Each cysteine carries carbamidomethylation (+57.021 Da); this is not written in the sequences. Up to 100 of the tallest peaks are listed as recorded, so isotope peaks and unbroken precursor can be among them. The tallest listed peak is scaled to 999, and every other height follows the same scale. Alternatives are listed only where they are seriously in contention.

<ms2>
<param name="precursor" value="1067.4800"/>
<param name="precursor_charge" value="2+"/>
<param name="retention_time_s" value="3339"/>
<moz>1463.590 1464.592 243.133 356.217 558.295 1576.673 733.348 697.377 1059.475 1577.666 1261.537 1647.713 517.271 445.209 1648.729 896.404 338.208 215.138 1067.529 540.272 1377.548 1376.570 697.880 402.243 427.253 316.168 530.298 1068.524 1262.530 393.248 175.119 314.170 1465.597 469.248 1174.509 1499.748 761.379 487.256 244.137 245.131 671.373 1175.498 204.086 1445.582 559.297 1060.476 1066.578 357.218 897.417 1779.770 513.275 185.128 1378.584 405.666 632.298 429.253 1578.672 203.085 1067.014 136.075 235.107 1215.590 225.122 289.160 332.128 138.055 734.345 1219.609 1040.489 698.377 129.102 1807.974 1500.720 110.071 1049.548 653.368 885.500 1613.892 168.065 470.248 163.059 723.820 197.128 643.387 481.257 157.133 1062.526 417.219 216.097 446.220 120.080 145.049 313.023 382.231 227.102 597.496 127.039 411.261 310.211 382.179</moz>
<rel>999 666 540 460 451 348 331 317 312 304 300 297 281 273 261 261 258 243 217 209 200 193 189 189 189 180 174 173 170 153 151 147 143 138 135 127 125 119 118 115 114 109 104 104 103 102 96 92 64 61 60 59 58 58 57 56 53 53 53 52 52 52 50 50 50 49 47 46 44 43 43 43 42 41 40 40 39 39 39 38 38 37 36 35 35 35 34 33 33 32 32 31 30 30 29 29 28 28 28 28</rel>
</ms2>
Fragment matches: 1463.590 y12+; 1464.592 y12+ 13C; 243.133 b2+; 356.217 b3+; 558.295 b5+; 1576.673 y13+; 733.348 y6+; 1059.475 y8+; 1577.666 y13+ 13C; 1261.537 y10+; 1647.713 y14+; 517.271 y4+; 1648.729 y14+ 13C; 896.404 y7+; 338.208 b3-H2O+; 215.138 a2+; 1376.570 y11+; 402.243 y3+; 316.168 int(LMA); 530.298 a5+; 1262.530 y10+ 13C; 175.119 y1+; 1465.597 y12+ 13C2; 469.248 b4-H2O+; 1174.509 y9+; 487.256 b4+; 244.137 b2+ 13C; 245.131 int(LM); 671.373 b6+; 1445.582 y12-H2O+; 559.297 b5+ 13C; 1060.476 y8+ 13C; 357.218 b3+ 13C; 185.128 int(AI); 632.298 y5+; 429.253 int(LLMA); 1578.672 y13+ 13C2; 203.085 int(MA); 136.075 imm(Y); 225.122 b2-H2O+; 289.160 y2+; 734.345 y6+ 13C; 653.368 b6-H2O+; 470.248 b4-H2O+ 13C; 643.387 a6+; 157.133 int(AI-CO)
What it could be:
  ELLMAISDSDYYTDDINR | 99%
Modifications: none; Formula: C91H140N22O35S; Calculated monoisotopic mass: 2132.9572 Da; Precursor mass error: -5.5 ppm; Cleavages seen: 16 of 17; Species: Homo sapiens; Measured neutral mass: 2132.945 Da; Residues the ladder does not order: E1-L2

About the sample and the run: Sample: Homo sapiens. Fragmentation was carried out by HCD.